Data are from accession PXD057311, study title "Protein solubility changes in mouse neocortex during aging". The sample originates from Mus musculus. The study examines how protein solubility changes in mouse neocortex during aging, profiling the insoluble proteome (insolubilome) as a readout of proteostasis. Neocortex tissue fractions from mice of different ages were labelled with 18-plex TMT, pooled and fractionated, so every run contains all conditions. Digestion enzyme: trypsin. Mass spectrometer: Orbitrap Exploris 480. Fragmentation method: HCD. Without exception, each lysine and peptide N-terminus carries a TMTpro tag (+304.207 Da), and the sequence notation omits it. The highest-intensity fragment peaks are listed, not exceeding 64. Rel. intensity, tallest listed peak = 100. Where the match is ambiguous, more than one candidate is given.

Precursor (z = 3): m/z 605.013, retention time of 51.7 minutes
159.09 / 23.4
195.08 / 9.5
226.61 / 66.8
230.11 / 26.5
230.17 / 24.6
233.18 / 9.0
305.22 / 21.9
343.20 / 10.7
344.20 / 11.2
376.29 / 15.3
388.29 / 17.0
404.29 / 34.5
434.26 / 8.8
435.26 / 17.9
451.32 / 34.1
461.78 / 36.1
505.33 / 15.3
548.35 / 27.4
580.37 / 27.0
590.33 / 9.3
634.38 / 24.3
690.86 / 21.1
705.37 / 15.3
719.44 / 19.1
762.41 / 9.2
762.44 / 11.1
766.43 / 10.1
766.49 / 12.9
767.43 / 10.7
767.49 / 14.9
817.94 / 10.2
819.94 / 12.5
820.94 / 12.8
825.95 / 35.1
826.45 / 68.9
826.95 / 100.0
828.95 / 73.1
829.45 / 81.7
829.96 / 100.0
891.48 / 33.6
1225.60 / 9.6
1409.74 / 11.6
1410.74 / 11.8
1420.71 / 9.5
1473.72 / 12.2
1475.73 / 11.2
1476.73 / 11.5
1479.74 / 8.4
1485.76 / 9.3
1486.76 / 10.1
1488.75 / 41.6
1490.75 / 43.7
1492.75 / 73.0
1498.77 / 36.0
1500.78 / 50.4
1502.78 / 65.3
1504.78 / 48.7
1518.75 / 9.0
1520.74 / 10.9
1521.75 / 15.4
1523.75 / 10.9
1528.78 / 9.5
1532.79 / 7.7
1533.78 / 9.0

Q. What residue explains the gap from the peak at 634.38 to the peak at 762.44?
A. Observed 128.06, residue mass 128.06, matched to glutamine (Q).

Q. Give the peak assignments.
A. 451.32 is y1 +K | 580.37 is y2 +E | 461.78 is y4++ +WR | 590.33 is y6++ +QE | 1409.74 is y8 +TE | 705.37 is y8++ | 404.29 is b1 +V | 505.33 is b2 +T | 634.38 is b3 +E | 762.44 is b4 +Q | 891.48 is b5 +E | 719.44 is y3-NH3 | 376.29 is a1 | 159.09 is W immonium | 305.22 is whole tag | 1410.74 is y8 iso1

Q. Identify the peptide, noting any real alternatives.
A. VTEQEWREK, probability 99%

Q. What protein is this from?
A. Clathrin light chain B (Cltb, Q6IRU5), residues 123 to 131.

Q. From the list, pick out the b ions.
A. b1, b2, b3, b4 and b5.